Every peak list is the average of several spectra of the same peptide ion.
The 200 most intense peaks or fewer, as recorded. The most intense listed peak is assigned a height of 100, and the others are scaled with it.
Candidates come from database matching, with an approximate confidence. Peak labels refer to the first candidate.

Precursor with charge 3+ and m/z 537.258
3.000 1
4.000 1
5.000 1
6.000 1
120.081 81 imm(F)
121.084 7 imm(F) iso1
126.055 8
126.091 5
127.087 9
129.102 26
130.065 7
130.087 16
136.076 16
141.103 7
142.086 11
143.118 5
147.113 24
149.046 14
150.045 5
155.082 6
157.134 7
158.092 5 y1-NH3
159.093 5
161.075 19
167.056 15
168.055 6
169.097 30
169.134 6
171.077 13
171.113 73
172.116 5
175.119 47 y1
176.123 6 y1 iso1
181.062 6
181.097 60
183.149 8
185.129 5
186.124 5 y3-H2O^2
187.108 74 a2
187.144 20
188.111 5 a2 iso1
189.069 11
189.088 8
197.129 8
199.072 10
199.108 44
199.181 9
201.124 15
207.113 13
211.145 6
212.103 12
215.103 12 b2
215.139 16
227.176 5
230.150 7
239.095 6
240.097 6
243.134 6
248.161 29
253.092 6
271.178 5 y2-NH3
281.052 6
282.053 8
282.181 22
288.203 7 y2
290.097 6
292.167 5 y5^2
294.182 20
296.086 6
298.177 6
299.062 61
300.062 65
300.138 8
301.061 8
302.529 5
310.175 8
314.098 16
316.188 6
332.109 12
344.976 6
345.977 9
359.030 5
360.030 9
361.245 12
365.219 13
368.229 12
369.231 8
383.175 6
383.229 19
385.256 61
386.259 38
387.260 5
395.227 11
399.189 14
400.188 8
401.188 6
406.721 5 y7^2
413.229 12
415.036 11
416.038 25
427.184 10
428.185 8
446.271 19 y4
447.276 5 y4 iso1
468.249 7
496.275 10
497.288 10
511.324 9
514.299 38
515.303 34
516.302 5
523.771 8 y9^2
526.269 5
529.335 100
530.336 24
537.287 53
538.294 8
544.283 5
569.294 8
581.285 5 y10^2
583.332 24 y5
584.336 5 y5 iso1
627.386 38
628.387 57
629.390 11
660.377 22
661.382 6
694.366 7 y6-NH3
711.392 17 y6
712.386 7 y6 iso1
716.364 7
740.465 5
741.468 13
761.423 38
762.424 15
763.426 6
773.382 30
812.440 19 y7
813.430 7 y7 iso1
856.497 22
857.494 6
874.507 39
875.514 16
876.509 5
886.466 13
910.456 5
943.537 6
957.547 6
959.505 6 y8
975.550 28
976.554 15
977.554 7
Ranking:
  DVFSDSFTQHGTLR, very high
Explained intensity: 17%

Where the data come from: The sample was prepared from Escherichia coli. Tandem mass spectra were obtained by HCD.